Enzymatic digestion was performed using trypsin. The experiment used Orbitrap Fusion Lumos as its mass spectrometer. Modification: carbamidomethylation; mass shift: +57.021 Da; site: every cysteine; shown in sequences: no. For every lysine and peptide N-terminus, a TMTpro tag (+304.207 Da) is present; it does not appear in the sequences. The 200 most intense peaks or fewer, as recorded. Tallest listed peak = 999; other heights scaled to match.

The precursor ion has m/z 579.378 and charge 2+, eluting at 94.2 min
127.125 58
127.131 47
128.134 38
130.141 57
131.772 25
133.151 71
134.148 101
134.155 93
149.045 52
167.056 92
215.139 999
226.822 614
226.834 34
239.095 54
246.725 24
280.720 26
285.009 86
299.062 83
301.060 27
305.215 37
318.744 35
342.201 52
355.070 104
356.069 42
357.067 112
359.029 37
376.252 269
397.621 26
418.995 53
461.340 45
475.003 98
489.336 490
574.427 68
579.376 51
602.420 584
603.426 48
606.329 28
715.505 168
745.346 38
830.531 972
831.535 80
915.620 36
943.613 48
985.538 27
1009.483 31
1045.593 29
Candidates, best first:
  ALLIDLPV: 0.98
Theoretical neutral mass: 1156.7392 Da; Bond coverage: 6 of 7; Observed mass: 1156.741 Da; Order taken from the database: P7-V8
Annotation: reporter 127.125 | reporter 127.131 | reporter 128.134 | reporter 130.141 | reporter 133.151 | reporter 134.148 | reporter 134.155 | y2+ 215.139 | whole tag 305.215 | internal-LID 342.201 | b1+ 376.252 | a2+ 461.340 | b2+ 489.336 | a3+ 574.427 | parent++ 579.376 | b3+ 602.420 | b3+ 13C 603.426 | b4+ 715.505 | b5+ 830.531 | b5+ 13C 831.535 | a6+ 915.620 | b6+ 943.613